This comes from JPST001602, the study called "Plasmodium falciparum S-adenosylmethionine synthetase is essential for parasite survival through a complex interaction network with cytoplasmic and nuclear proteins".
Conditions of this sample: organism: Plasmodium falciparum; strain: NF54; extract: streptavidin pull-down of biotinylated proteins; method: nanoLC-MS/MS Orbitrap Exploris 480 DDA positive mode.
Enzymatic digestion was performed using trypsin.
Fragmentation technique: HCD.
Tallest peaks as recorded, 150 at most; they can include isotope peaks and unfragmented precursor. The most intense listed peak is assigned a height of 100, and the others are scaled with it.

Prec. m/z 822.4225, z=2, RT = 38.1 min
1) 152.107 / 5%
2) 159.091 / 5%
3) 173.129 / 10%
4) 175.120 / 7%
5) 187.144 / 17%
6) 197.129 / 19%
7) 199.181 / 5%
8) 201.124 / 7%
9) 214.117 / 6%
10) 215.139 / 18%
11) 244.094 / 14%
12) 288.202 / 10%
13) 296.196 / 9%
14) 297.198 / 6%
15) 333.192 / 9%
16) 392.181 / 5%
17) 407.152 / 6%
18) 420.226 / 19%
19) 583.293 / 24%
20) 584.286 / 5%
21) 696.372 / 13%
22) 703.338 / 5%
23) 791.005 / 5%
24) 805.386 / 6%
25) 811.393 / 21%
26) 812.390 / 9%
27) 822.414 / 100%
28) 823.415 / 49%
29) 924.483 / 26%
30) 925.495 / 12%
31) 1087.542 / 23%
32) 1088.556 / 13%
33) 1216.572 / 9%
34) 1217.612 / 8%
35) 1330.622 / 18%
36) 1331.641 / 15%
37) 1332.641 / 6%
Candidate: LTVNEYIDIYSWK
Assignment confidence: 0.99
Modifications: none
Molecular formula: C78H114N16O23
Calculated monoisotopic mass: 1642.8243 Da
Share of listed intensity explained: 73%
Cleavages seen: 10 of 12
Measured neutral mass: 1642.830 Da
Residues whose order the peaks leave open: L1-T2, W12-K13
Peaks accounted for: 159.091 Imm-W; 173.129 internal TV-CO; 187.144 a2; 197.129 b2-H2O; 201.124 internal TV; 214.117 internal VN; 215.139 b2; 244.094 internal NE; 296.196 b3-H2O; 333.192 y2; 392.181 internal YID; 420.226 y3; 583.293 y4; 696.372 y5; 703.338 b6-NH3; 811.393 y6; 812.390 y6 iso1; 822.414 prec++; 924.483 y7; 925.495 y7 iso1; 1087.542 y8; 1216.572 y9; 1330.622 y10